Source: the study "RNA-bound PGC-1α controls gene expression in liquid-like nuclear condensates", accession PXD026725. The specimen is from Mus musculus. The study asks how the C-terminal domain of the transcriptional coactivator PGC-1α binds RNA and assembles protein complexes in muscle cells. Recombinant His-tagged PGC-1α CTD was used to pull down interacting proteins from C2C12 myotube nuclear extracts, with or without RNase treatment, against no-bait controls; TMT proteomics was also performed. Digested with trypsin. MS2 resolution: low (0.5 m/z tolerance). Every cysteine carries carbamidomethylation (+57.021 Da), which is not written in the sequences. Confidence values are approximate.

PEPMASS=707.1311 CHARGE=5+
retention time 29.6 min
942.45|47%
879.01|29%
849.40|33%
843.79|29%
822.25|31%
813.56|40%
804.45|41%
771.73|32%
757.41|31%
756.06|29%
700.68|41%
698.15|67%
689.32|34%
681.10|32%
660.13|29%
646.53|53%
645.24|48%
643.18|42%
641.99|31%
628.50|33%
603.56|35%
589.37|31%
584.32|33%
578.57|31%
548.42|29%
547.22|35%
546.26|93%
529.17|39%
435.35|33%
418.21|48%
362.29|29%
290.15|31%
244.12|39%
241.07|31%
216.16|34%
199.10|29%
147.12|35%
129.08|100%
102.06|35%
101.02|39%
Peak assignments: {"y1": 147.12, "y3": 362.29, "y5": 589.37, "y7": 813.56, "y8": 942.45, "b2": 290.15, "b3": 418.21, "b4": 546.26, "b5": 645.24, "y1-H2O": 129.08, "b4 13C": 547.22}
Candidate sequences:
1. CEQQVQSQDQENTSDLKNSEQIESHKVTNK [probable]
Modifications: only the fixed ones
Chemical formula: C141H231N45O59S
Calculated mass: 3530.6179 Da
Error: +0.3 ppm
Bonds covered: 9 of 29
Source protein: Leucine-rich repeat flightless-interacting protein 1 (Lrrfip1, Q3UZ39)